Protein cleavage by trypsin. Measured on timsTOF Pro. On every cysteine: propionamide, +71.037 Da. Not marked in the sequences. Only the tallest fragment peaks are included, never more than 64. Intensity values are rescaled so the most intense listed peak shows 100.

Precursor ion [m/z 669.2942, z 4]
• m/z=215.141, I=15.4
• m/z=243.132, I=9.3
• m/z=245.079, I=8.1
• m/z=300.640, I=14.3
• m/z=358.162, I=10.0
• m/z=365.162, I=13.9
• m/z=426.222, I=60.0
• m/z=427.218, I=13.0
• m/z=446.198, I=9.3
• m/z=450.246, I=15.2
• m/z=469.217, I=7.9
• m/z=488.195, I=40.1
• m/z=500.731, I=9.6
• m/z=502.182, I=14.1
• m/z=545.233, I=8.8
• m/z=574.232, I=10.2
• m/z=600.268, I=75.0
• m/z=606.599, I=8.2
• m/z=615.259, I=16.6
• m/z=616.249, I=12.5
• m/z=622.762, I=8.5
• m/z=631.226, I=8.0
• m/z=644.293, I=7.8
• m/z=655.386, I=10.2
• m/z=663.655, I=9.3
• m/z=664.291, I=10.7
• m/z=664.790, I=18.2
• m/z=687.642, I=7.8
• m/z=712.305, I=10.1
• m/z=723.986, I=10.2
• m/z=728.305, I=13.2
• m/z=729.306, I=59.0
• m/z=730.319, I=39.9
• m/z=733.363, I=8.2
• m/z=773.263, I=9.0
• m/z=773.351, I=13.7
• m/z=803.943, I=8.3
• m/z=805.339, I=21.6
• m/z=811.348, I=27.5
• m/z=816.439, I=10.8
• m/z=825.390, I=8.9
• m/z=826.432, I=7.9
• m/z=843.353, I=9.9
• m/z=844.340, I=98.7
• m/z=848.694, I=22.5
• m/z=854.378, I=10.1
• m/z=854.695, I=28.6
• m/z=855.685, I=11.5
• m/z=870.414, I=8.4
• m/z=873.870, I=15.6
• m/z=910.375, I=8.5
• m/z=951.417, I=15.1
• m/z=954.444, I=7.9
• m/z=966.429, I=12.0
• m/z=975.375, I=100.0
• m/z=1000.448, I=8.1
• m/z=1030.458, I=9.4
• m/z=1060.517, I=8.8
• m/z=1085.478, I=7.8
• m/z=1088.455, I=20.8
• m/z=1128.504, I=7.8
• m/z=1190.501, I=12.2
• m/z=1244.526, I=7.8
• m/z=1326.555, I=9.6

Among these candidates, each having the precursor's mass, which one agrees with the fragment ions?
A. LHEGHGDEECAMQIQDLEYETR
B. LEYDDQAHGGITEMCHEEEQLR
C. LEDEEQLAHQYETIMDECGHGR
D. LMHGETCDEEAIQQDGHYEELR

Which one? C, LEDEEQLAHQYETIMDECGHGR.

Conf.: 0.99
Ions assigned: 215.141: a2; 243.132: b2; 245.079: int. ED; 300.640: y5++; 358.162: b3; 365.162: y6++; 426.222: y4; 450.246: int. QLAH; 488.195: y8++; 502.182: int. DEEQ; 600.268: y5; 606.599: y15+++; 616.249: b5; 644.293: y16+++; 664.790: p-H2O++++; 729.306: y6; 805.339: y13++; 811.348: y20+++; 844.340: y7; 873.870: y14++; 975.375: y8; 1085.478: y18-H2O++; 1088.455: y9